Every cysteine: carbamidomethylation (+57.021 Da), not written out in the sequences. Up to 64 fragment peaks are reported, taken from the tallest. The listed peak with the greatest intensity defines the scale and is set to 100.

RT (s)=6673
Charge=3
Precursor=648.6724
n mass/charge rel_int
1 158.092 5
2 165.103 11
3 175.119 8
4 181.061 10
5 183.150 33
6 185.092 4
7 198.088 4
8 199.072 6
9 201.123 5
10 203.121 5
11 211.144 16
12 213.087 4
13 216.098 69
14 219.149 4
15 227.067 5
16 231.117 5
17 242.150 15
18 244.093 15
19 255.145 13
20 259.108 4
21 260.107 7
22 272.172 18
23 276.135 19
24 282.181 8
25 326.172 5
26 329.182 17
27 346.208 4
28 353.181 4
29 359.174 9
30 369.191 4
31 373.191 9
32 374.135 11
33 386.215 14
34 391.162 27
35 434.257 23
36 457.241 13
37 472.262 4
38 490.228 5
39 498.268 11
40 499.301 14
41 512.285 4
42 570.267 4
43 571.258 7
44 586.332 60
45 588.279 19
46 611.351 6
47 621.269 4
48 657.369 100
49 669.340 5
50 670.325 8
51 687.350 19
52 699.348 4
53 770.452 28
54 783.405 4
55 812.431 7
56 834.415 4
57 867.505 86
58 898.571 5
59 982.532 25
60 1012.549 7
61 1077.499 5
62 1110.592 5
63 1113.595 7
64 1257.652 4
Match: SQIQMVFQDPLASLNPR (very strong, 99%)
Modified residues: none
Elemental formula: C85H138N24O26S
Error: +1.0 ppm
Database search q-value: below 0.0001
From protein: Oligopeptide/dipeptide ABC transporter, ATPase subunit (Pden_1324, A1B1N5)
Protein positions: 96-112
Species: Paracoccus denitrificans
Measured neutral mass: 1942.995 Da
Interpreted peaks: y6 at 657.369; y8 at 867.505; b2 at 216.098; y5 at 586.332; PL-CO internal at 183.150; y7 at 770.452; FQD internal at 391.162; y9 at 982.532; y8²⁺ at 434.257; b5 at 588.279; b6 at 687.350; FQ internal at 276.135; y2 at 272.172; b3 at 329.182; PL internal at 211.144; QD internal at 244.093; QI internal at 242.150; y3 at 386.215; y4 at 499.301; b4 at 457.241; y2-NH3 at 255.145; IQM internal at 373.191; QMV internal at 359.174; b6-NH3 at 670.325; y1 at 175.119; PLA internal at 282.181; QM internal at 260.107; b5-NH3 at 571.258; b2-NH3 at 199.072; MV internal at 231.117; VFQD internal at 490.228; y10 at 1110.592; DPL internal at 326.172; SL internal at 201.123; y1-NH3 at 158.092; MV-CO internal at 203.121; b6-H2O at 669.340; b9 at 1077.499; b2-H2O at 198.088; b5-H2O at 570.267; b7 at 834.415; DP-CO internal at 185.092; IQMV internal at 472.262; y3-NH3 at 369.191; y11 at 1257.652; DP internal at 213.087

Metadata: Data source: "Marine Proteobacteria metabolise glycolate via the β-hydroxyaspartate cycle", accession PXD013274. The sample was prepared from Paracoccus denitrificans PD1222. Conditions of this sample: strain: PD1222; material: cells; time: mid-exponential phase; extract: SDS lysate, tryptic peptides (SP3). Proteolysis was carried out with trypsin. The spectra were recorded on Q Exactive.